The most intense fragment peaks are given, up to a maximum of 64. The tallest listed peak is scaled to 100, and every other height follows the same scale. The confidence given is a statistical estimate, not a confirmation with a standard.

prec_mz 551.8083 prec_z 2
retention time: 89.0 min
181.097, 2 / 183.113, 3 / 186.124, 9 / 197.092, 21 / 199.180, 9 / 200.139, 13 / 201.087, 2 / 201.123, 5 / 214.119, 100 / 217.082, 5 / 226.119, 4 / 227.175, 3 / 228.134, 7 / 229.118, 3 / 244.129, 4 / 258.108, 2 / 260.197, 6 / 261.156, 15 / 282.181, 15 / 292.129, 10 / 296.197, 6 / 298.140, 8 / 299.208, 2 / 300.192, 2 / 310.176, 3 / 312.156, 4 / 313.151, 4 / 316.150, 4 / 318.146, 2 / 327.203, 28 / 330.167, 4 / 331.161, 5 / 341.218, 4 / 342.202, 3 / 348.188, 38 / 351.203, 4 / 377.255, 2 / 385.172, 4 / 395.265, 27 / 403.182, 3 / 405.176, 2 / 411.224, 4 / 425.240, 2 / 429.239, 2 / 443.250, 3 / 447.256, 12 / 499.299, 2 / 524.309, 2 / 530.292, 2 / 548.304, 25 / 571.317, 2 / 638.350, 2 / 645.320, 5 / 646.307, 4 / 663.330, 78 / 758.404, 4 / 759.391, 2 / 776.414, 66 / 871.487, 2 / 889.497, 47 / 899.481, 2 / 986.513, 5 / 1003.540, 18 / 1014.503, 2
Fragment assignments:
261.156: y2 +NK
348.188: y3 +S
447.256: y4 +V
548.304: y5 +T
663.330: y6 +D
776.414: y7 +I
889.497: y8 +L
1003.540: y9 +N
214.119: b2 +VN
327.203: b3 +L
244.129: y2-NH3
331.161: y3-NH3
530.292: y5-H2O
645.320: y6-H2O
646.307: y6-NH3
758.404: y7-H2O
759.391: y7-NH3
871.487: y8-H2O
986.513: y9-NH3
197.092: b2-NH3
310.176: b3-NH3
638.350: b6-H2O
186.124: a2
299.208: a3
183.113: TV-H2O internal
199.180: LI-CO internal
200.139: NL-CO internal
201.123: TV internal
217.082: DT internal
227.175: LI internal
228.134: NL internal
229.118: ID internal
298.140: DTV-H2O internal
312.156: IDT-H2O internal
316.150: DTV internal
330.167: IDT internal
341.218: NLI internal
342.202: LID internal
403.182: DTVS internal
443.250: LIDT internal
Assignment: VNLIDTVSNK (confidence 99%)
Modifications: none | Molecular formula: C47H83N13O17 | Matched intensity: 84% | Source protein: Sodium:solute symporter family protein (CT1806, Q8KBI1) | Species: Chlorobaculum tepidum | Neutral mass: 1101.602 Da

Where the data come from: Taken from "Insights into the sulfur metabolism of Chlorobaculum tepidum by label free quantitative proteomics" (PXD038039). The material is from Chlorobaculum tepidum TLS. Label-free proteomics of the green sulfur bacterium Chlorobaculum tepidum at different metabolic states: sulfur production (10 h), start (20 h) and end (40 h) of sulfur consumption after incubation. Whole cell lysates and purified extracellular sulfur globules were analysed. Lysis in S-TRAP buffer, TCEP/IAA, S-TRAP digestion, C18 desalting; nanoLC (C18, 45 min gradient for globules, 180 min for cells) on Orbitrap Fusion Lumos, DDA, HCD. The sample: material: whole cell lysate; time: 20 hours post incubation. Protease: trypsin. Peptides were fragmented with HCD.